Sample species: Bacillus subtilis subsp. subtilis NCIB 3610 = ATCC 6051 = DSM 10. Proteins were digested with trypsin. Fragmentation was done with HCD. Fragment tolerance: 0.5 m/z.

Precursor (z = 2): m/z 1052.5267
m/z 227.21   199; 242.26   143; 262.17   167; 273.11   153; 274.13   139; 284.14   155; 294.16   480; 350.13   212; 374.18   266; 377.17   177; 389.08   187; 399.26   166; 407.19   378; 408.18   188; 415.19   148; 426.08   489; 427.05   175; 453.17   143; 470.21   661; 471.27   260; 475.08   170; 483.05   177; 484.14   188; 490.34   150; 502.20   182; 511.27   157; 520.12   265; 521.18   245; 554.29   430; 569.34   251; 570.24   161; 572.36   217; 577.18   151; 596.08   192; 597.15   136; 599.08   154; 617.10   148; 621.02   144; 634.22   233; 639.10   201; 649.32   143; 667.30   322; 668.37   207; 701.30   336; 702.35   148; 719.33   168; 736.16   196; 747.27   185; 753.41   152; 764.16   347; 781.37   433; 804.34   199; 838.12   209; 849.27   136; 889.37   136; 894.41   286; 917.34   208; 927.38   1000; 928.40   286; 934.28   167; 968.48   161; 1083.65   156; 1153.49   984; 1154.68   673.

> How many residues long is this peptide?
The peptide has 18 residues.

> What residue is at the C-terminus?
The residue is lysine (K).

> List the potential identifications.
LGFSDFNLGPEPEFFLFK (99%)

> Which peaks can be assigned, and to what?
294.16 y2+
377.17 a4+
407.19 y3+
502.20 b5-H2O+
520.12 b5+
554.29 y4+
649.32 b6-H2O+
667.30 b6+
701.30 y5+
702.35 y5+ iso1
719.33 y12++
781.37 b7+
894.41 b8+
927.38 y7+
928.40 y7+ iso1
934.28 b9-NH3+
1153.49 y9+
1154.68 y9+ iso1

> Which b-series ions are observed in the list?
b5, b6, b7 and b8.